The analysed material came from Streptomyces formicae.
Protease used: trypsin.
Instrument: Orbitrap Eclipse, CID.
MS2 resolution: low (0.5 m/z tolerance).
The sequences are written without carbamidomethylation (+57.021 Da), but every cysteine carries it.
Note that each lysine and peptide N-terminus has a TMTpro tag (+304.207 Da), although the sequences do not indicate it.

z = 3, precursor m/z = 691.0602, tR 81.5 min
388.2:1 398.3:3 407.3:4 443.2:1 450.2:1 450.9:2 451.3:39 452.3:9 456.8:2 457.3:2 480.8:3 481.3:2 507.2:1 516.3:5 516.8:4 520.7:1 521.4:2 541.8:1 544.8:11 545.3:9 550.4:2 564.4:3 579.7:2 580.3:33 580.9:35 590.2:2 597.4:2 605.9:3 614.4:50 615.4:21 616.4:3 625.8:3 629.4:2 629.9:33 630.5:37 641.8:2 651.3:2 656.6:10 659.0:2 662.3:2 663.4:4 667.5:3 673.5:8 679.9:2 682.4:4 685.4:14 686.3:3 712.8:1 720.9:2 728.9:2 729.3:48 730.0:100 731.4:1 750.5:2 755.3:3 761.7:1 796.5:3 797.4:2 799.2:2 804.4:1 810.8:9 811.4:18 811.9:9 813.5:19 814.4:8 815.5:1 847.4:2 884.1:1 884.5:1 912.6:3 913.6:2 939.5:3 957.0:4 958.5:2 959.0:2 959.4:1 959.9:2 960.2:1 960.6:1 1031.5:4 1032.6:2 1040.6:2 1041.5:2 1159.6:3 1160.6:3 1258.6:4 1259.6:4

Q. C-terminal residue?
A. That is lysine (K).

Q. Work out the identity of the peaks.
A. 614.4 [y2], 729.3 [b13 2+], 451.3 [y1], 580.3 [b10 2+], 629.9 [b11 2+], 615.4 [y2 isotope], 813.5 [y4], 811.4 [b14 2+], 685.4 [y3], 544.8 [b9 2+], 452.3 [y1 isotope], 814.4 [y4 isotope], 516.3 [b8 2+], 1258.6 [b11], 1031.5 [b8], 1159.6 [b10], 912.6 [y5], 686.3 [y3 isotope], 1160.6 [b10 isotope], 480.8 [b7 2+], 667.5 [y3-H2O], 796.5 [y4-NH3], 1032.6 [b8 isotope], 1040.6 [y7], 913.6 [y5 isotope], 1041.5 [y7 isotope]

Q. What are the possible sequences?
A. ALDAGDLAGAVQAYK (confidence 0.99)

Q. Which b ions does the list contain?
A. b7, b8, b9, b10, b11, b13 and b14.

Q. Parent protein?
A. Thioredoxin domain-containing protein EC-YbbN (KY5_5545, A0A291QGI2), residues 200 to 214.